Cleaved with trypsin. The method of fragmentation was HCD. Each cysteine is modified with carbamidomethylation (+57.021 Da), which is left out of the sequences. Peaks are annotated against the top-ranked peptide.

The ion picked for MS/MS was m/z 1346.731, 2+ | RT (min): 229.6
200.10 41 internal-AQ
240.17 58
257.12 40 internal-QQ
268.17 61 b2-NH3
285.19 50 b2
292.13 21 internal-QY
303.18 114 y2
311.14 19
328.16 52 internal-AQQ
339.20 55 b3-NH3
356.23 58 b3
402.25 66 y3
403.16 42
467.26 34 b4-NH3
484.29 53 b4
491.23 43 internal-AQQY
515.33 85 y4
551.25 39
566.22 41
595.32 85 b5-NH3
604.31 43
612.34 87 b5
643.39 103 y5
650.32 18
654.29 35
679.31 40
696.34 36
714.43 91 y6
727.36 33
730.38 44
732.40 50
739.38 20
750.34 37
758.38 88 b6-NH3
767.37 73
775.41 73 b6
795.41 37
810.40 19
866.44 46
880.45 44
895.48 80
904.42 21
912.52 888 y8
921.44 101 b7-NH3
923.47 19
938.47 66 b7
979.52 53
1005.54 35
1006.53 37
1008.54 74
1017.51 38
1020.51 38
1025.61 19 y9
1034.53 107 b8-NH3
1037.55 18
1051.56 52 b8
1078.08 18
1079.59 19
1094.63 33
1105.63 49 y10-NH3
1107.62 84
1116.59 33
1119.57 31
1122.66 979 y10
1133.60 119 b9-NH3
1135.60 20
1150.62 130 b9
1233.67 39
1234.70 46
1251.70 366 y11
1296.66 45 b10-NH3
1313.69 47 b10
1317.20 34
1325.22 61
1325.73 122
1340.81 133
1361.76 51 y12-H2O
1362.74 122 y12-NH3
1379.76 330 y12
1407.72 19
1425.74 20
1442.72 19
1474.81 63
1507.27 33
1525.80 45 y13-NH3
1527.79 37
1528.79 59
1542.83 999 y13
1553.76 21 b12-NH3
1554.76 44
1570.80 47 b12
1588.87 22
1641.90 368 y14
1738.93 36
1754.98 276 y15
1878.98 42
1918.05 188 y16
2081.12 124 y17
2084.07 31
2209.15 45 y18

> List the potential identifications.
[Carbamyl]-KLAQQYYLVYQEPIPTAQLVQR (very strong, 99%)

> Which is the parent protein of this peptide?
Proteasome subunit alpha type-2 (PSMA2, P25787), residues 92 to 113.